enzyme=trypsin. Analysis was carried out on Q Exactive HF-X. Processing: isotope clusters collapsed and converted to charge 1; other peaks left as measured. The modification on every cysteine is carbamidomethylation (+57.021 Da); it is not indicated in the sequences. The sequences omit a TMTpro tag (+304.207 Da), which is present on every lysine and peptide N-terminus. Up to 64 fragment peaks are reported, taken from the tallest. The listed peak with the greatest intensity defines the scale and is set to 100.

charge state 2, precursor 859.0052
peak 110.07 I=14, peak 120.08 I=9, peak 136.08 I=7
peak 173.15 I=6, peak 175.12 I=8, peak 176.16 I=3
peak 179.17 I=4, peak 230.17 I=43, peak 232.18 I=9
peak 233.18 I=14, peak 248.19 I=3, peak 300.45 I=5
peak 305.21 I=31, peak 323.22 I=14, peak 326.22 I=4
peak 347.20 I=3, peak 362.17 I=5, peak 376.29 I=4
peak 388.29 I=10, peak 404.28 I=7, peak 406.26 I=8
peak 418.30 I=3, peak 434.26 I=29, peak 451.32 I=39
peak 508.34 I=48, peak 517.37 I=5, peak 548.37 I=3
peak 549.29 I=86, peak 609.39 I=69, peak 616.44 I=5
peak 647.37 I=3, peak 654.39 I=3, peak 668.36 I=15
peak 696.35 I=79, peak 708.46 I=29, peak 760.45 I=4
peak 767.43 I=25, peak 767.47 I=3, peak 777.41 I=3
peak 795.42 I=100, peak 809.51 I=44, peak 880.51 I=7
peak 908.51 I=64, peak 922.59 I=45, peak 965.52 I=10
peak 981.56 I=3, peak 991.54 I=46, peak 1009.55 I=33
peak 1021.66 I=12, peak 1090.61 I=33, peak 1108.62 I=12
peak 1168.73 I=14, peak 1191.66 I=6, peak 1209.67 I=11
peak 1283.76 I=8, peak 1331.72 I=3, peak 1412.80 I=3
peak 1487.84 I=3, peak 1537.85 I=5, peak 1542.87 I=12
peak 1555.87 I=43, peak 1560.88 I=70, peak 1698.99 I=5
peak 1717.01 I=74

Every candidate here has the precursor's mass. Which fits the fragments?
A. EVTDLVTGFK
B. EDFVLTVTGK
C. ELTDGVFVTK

Pick B, EDFVLTVTGK. Matched fragment ions of the b and y series: 3 for A, 17 for B and 3 for C.

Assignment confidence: firm
Fragment matches:
  120.08 immonium F
  305.21 intact tag
  362.17 internal DFV
  406.26 a1
  434.26 b1
  451.32 y1
  508.34 y2
  549.29 b2
  609.39 y3
  668.36 a3
  696.35 b3
  708.46 y4
  767.43 a4
  777.41 b4-H2O
  795.42 b4
  809.51 y5
  880.51 a5
  908.51 b5
  922.59 y6
  981.56 a6
  991.54 b6-H2O
  1009.55 b6
  1021.66 y7
  1090.61 b7-H2O
  1108.62 b7
  1168.73 y8
  1191.66 b8-H2O
  1209.67 b8
  1283.76 y9
  1717.01 precursor